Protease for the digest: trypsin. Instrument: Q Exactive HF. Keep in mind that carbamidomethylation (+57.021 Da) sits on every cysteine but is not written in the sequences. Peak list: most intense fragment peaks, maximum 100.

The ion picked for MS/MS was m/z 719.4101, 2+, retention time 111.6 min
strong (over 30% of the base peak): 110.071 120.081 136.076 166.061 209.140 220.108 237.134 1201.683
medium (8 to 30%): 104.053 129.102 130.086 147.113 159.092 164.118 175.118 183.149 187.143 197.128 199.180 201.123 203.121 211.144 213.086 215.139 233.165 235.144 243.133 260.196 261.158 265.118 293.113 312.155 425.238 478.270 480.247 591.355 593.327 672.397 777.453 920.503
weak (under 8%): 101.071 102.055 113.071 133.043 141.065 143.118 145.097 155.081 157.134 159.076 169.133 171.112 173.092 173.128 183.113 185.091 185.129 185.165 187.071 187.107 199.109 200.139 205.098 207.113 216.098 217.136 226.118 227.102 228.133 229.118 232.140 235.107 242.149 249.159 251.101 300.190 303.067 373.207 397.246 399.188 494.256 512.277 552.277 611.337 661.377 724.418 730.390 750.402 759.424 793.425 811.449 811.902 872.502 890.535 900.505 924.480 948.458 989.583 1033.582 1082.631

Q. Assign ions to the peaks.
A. 147.113 y1+ | 260.196 y2+ | 478.270 y4+ | 591.355 y5+ | 777.453 y7+ | 890.535 y8+ | 1201.683 y11+ | 237.134 b2+ | 129.102 y1-H2O+ | 130.086 y1-NH3+ | 730.390 b7-H2O+ | 209.140 a2+ | 300.190 internal VIS | 312.155 internal PDV | 425.238 internal PDVI | 611.337 internal PDVISV | 104.053 imm. M | 110.071 imm. H

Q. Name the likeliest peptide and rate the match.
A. VHPDVISVISMLK
Chance of being right: 99%
Other candidates: nothing close

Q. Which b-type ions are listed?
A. b2.

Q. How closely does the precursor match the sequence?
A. Theoretical m/z = 719.4103, thus error = -0.3 ppm.

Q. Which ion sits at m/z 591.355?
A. Identity of m/z 591.355: y5+ - the last 5 residues (ISMLK), charge 1+.